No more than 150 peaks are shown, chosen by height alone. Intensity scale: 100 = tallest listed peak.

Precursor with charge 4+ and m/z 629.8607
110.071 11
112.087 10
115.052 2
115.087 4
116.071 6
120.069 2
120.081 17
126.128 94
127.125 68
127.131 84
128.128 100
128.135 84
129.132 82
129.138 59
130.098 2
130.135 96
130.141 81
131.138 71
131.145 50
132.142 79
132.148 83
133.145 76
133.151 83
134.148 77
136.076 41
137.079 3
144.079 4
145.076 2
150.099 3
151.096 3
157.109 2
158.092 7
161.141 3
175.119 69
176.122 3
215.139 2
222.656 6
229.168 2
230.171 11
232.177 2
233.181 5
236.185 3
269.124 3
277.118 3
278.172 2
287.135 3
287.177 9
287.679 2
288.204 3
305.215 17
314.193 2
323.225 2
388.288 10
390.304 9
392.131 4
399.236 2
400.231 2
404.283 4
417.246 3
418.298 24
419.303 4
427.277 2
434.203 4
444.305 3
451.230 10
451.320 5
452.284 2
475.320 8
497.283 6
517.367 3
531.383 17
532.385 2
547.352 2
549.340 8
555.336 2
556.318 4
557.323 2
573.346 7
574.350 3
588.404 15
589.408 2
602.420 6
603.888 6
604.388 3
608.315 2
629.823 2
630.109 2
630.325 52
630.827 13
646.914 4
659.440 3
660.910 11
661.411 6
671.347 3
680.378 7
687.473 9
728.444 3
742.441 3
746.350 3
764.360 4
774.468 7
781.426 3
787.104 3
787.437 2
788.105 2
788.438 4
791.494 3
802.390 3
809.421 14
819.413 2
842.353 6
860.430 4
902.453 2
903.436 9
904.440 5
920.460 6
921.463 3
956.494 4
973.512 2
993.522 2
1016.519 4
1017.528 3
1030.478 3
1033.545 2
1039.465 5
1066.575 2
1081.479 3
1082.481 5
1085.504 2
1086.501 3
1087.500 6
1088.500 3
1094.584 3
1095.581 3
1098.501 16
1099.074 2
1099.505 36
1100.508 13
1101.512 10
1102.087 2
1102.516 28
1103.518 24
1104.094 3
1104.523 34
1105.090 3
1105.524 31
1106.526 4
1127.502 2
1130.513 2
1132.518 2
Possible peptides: {"[TMTpro]-ILAGDK[TMTpro]NYITMDELRR": 0.99}
Modifications: a TMTpro tag on the N-terminus and a TMTpro tag on K6 | Formula: C98[13C]14H188N26[15N]4O32S | Calculated mass: 2515.4078 Da | Precursor mass error: +2.3 ppm | Matched intensity: 73% | Protein match: Alpha-actinin-1 (ACTN1, P12814)
Labelled peaks: 175.119: y1, 444.305: y3, 222.656: y3^2+, 573.346: y4, 287.177: y4^2+, 819.413: y6, 920.460: y7, 1033.545: y8, 993.522: y14^2+, 418.298: b1, 531.383: b2, 602.420: b3, 659.440: b4, 774.468: b5, 603.888: b6^2+, 660.910: b7^2+, 742.441: b8^2+, 157.109: y1-H2O, 158.092: y1-NH3, 314.193: y2-NH3, 427.277: y3-NH3, 555.336: y4-H2O, 556.318: y4-NH3, 278.172: y4-H2O^2+, 671.347: y5-NH3, 802.390: y6-NH3, 902.453: y7-H2O, 903.436: y7-NH3, 1016.519: y8-NH3, 390.304: a1, 399.236: int(ELR), 112.087: imm R-NH3, 136.076: imm Y, 305.215: whole tag, 126.128: tag reporter, 127.125: tag reporter, 127.131: tag reporter, 128.128: tag reporter, 128.135: tag reporter, 129.132: tag reporter, 129.138: tag reporter, 130.135: tag reporter, 130.141: tag reporter, 131.138: tag reporter, 131.145: tag reporter, 132.142: tag reporter, 132.148: tag reporter, 133.145: tag reporter, 133.151: tag reporter, 134.148: tag reporter, 137.079: imm Y isotope, 176.122: y1 isotope, 287.679: y4^2+ isotope, 419.303: b1 isotope, 532.385: b2 isotope, 557.323: y4-NH3 isotope, 574.350: y4 isotope, 604.388: b6^2+ isotope, 661.411: b7^2+ isotope, 904.440: y7-NH3 isotope, 921.463: y7 isotope, 1017.528: y8-NH3 isotope

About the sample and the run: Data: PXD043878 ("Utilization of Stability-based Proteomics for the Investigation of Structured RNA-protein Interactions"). The analysed material came from Homo sapiens. LNCaP nuclear lysates treated with RNA ligands; SPROX, TPP or triple helix pulldown; iFASP digestion, TMT 16-plex labelling, offline C18 cleanup; LC-MS/MS on Orbitrap Exploris 480. The proteins were cleaved with trypsin. Mass spectrometer: Orbitrap Exploris 480. Fragmentation method: HCD.